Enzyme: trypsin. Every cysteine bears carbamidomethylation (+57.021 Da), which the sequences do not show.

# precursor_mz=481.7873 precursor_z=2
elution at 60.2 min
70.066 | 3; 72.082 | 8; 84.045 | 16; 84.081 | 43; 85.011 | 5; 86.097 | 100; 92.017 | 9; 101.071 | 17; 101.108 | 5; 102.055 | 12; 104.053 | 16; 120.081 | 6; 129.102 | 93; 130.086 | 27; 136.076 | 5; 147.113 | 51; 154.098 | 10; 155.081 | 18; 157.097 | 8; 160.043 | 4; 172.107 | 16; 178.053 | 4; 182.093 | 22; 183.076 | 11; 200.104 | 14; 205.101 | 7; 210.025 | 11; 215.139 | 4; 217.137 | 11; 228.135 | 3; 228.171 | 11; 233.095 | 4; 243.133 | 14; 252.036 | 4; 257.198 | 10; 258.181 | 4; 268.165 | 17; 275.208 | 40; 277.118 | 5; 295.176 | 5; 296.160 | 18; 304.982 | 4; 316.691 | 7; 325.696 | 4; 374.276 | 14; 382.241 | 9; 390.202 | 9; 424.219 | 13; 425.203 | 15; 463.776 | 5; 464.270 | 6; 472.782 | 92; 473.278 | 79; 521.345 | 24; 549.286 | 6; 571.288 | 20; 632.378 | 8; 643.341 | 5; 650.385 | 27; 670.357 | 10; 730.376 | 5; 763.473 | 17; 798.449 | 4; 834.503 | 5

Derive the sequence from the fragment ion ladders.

The uncharged mass of the precursor at m/z 481.7873 (2+) is 961.560 Da.

With water plus a proton (19.018) as the starting point, the y ladder from the C-terminus reads:
y1 147.113: +128.095 = K
y2 275.208: +128.095 = K
y3 374.276: +99.068 = V
y4 521.345: +147.069 = F
y5 650.385: +129.040 = E
y6 763.473: +113.088 = L/I
y7 834.503: +71.030 = A
The whole peptide (MH+) lies 128.06 above the last y ion, matching Q

The peptide matched here is QAIEFVKK; its mass is calculated as 961.560 Da. These steps cannot tell L from I.

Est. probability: 0.99
Peak assignments: y1 = 147.113; y2 = 275.208; y3 = 374.276; y4 = 521.345; y5 = 650.385; y5²⁺ = 325.696; y6 = 763.473; y6²⁺ = 382.241; y7 = 834.503; b2 = 200.104; y1-H2O = 129.102; y1-NH3 = 130.086; y2-H2O = 257.198; y2-NH3 = 258.181; y5-H2O = 632.378; y5-H2O²⁺ = 316.691; b2-H2O = 182.093; b2-NH3 = 183.076; b3-H2O = 295.176; b3-NH3 = 296.160; b4-H2O = 424.219; b4-NH3 = 425.203; b5-H2O = 571.288; b6-H2O = 670.357; b7-H2O = 798.449; a1 = 101.071; a2 = 172.107; prec-H2O²⁺ = 472.782; prec-NH3²⁺ = 473.278; internal-IE-CO = 215.139; internal-VK = 228.171; internal-IE = 243.133; internal-EF = 277.118; internal-IEF = 390.202; imm V = 72.082; imm E-H2O = 84.045; imm K-NH3 = 84.081; imm L/I = 86.097; imm K = 101.108; imm E = 102.055; imm F = 120.081